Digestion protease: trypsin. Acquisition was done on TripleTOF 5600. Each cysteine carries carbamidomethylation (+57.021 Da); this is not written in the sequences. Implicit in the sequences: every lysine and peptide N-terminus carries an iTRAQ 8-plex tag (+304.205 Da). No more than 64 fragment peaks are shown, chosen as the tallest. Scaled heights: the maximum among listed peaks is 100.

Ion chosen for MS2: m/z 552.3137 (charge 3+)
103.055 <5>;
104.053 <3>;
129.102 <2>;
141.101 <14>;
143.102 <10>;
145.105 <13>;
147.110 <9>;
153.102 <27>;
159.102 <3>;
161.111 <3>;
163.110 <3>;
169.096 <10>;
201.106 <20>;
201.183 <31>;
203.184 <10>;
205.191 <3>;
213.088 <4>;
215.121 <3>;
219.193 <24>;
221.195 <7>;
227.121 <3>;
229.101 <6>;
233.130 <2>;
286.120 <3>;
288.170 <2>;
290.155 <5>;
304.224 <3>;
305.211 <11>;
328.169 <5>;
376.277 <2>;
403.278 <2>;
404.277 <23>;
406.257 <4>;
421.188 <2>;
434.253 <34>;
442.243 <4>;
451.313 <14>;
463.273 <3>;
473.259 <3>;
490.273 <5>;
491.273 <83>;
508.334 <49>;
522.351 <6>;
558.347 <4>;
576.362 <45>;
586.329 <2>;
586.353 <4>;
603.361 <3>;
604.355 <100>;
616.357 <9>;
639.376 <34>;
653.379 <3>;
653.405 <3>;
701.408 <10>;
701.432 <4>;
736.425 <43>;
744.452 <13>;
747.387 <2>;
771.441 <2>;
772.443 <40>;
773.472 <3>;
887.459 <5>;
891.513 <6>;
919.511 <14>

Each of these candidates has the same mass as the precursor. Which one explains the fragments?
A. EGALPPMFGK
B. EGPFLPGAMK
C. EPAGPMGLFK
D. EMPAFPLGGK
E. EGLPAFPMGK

Option E. Matches among the b and y ions: 5 for A, 4 for B, 3 for C, 3 for D and 10 for E.

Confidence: secure
Labelled peaks: y1 451.313, y2 508.334, y3 639.376, y4 736.425, b1 434.253, b2 491.273, b3 604.355, b4 701.408, b5 772.443, b6 919.511, b2-H2O 473.259, a1 406.257, a2 463.273, a3 576.362, a5 744.452, a6 891.513, int PA-CO 141.101, int PA 169.096, int PMG 286.120, imm(M) 104.053, cleaved tag 305.211